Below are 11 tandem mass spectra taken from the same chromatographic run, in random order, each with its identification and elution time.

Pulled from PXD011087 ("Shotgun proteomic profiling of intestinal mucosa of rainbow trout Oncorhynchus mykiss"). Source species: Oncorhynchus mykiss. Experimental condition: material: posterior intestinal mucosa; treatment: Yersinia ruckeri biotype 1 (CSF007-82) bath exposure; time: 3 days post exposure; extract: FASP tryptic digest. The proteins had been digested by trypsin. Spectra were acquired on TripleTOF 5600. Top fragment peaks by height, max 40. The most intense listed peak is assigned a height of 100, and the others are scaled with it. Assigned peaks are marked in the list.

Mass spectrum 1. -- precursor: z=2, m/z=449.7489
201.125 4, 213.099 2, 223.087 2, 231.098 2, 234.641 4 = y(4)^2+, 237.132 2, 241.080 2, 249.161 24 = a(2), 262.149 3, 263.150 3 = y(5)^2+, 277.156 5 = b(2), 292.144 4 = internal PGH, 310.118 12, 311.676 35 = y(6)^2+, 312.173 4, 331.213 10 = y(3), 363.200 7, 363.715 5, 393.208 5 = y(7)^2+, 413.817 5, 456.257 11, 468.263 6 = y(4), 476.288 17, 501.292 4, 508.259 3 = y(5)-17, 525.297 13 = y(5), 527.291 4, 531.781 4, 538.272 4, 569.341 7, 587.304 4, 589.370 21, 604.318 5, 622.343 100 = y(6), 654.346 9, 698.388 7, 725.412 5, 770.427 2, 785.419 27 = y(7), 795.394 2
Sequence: IYPGHGVR
Estimated confidence: 0.98
RT: 18.9 min

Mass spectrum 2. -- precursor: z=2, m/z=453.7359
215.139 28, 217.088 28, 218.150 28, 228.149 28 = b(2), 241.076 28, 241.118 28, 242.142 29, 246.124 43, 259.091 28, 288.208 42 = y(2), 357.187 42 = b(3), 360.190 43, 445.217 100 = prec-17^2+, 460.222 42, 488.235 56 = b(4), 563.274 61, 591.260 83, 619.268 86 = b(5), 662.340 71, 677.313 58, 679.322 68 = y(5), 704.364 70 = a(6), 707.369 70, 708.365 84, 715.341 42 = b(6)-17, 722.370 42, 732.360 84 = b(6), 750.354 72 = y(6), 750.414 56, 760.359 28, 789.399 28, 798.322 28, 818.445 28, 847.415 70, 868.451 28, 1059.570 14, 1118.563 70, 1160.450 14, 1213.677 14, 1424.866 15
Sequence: RAEMMLR
Estimated confidence: 0.95
RT: 26.5 min

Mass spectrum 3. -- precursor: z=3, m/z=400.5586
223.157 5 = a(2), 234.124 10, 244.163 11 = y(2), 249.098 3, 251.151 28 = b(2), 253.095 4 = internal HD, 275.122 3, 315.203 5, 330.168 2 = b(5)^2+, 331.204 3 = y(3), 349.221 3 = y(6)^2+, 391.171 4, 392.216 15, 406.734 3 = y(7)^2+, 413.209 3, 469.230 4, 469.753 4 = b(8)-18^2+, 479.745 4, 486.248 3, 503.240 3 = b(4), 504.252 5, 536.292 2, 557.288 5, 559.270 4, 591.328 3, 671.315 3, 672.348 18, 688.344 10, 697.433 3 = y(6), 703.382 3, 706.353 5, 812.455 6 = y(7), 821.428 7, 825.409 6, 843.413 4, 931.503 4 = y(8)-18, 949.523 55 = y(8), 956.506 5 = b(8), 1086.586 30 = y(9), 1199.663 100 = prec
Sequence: IHHDRPISPK
Estimated confidence: 0.99
RT: 11.0 min

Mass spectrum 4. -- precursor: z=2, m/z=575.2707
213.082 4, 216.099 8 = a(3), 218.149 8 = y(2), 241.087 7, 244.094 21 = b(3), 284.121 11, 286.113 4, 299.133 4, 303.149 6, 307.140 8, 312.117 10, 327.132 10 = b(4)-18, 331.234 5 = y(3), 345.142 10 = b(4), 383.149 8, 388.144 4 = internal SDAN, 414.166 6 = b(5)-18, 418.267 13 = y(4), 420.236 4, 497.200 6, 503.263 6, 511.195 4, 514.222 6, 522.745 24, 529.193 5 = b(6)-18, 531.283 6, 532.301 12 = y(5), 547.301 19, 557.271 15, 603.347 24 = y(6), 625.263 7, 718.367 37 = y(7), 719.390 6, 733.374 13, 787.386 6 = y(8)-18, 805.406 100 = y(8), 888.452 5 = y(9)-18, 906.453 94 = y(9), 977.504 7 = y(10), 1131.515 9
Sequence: DGATSDANSLAK
Estimated confidence: 0.99
RT: 21.2 min

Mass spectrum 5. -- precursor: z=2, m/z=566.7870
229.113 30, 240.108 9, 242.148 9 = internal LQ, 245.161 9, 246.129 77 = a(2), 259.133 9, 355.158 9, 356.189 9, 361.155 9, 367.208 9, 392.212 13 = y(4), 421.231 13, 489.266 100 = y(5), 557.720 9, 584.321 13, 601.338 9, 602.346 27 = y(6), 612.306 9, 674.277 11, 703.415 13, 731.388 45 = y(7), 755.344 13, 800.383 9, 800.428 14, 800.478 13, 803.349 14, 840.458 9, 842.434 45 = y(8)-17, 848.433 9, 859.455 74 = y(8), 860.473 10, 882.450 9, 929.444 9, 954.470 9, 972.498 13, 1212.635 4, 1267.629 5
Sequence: C(cam)LQEIPSGTK
Estimated confidence: 0.99
RT: 30.2 min

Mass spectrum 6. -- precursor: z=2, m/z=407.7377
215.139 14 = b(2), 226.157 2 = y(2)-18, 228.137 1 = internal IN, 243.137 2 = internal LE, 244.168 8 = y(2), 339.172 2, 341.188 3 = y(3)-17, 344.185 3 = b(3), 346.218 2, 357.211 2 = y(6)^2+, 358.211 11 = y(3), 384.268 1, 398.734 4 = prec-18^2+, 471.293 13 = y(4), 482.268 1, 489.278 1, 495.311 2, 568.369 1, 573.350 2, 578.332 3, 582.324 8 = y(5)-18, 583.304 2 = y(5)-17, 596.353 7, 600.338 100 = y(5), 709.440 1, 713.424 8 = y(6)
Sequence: TLEINPK
Estimated confidence: 0.99
RT: 29.1 min

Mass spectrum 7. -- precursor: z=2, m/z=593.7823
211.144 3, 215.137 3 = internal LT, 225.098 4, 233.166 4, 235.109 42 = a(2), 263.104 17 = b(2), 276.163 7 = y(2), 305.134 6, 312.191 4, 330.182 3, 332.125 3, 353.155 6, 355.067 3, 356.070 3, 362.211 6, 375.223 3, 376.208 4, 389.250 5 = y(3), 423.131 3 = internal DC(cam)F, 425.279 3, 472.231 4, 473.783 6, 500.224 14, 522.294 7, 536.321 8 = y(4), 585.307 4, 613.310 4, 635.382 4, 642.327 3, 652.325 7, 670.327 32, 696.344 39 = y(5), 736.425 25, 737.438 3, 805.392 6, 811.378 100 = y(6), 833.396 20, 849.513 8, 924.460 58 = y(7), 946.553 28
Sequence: DFIDC(cam)FLTR
Estimated confidence: 0.99
RT: 72.7 min

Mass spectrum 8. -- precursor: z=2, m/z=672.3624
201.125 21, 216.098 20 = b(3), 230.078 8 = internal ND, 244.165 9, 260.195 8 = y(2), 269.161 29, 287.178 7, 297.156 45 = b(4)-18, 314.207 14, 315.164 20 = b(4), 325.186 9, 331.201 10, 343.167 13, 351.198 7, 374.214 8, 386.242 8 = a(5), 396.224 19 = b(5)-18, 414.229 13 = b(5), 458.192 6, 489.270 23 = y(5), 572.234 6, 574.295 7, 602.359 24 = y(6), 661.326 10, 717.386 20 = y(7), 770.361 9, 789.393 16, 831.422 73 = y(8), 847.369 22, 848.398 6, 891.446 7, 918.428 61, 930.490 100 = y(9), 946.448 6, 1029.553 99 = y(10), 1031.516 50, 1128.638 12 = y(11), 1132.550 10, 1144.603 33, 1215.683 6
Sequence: GASVVVNDLGGDIK
Estimated confidence: 0.99
RT: 49.8 min

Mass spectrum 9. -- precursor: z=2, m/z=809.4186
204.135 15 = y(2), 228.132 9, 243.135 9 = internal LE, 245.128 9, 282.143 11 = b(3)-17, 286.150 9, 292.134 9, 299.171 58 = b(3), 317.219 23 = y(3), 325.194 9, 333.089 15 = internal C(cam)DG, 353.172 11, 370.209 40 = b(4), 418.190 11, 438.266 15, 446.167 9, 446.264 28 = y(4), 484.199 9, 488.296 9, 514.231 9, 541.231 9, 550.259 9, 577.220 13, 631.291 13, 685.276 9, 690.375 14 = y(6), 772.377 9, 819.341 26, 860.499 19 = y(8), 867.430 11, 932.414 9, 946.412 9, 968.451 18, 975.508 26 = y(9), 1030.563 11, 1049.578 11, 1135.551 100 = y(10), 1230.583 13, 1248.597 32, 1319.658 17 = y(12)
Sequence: ALNALC(cam)DGLMLELGK
Estimated confidence: 0.99
RT: 73.2 min

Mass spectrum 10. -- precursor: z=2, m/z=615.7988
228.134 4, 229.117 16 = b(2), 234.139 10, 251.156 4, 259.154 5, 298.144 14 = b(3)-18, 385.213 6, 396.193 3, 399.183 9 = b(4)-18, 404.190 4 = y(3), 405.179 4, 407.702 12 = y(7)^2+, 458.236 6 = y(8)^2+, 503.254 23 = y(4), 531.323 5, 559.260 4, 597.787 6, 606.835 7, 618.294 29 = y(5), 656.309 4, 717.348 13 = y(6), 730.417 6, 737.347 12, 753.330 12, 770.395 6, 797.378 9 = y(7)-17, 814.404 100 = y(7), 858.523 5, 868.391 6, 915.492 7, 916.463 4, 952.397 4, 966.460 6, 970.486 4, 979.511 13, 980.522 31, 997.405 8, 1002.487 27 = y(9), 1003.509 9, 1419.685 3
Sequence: DISTPVDVNDR
Estimated confidence: 0.99
RT: 37.0 min

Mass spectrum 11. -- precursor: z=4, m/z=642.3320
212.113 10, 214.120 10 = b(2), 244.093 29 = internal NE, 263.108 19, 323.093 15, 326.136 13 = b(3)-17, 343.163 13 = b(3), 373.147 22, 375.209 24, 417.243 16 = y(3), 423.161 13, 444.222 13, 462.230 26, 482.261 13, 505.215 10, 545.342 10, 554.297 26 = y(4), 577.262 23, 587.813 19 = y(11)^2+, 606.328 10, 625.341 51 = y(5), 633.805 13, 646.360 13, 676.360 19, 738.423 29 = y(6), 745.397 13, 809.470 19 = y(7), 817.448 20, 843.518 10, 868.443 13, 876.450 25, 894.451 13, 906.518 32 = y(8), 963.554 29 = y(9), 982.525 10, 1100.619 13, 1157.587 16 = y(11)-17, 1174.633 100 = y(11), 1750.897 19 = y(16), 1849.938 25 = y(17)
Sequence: VNENFLVDFGKEPNGPALAHELR
Estimated confidence: 0.99
RT: 65.7 min